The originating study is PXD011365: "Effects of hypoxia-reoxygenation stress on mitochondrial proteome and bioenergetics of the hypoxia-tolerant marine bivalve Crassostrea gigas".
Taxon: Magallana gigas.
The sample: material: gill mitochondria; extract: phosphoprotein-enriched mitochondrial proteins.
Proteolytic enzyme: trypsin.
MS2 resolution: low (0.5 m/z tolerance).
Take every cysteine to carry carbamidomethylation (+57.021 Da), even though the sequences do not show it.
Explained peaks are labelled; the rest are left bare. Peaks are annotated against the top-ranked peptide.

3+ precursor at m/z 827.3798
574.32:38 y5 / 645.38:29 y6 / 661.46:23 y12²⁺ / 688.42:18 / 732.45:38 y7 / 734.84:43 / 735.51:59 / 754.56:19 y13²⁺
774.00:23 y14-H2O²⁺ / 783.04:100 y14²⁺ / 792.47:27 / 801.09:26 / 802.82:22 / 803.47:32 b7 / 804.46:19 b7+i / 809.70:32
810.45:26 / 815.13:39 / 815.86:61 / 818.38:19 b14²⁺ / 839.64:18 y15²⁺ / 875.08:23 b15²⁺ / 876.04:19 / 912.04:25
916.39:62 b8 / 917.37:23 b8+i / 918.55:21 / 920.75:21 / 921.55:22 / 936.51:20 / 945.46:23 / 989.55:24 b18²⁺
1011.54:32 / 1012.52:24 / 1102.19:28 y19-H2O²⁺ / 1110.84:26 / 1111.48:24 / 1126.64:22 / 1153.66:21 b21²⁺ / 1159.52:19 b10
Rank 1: DGSPPWYIGWSNCDLSAANTLR (confidence 0.90)
Chemical formula: C109H158N30O35S
Error: -2.0 ppm
Bond coverage: 10 of 21
Measured neutral mass: 2479.118 Da
Order not shown by the fragments: D1-Y7, S11-D14, N19-L21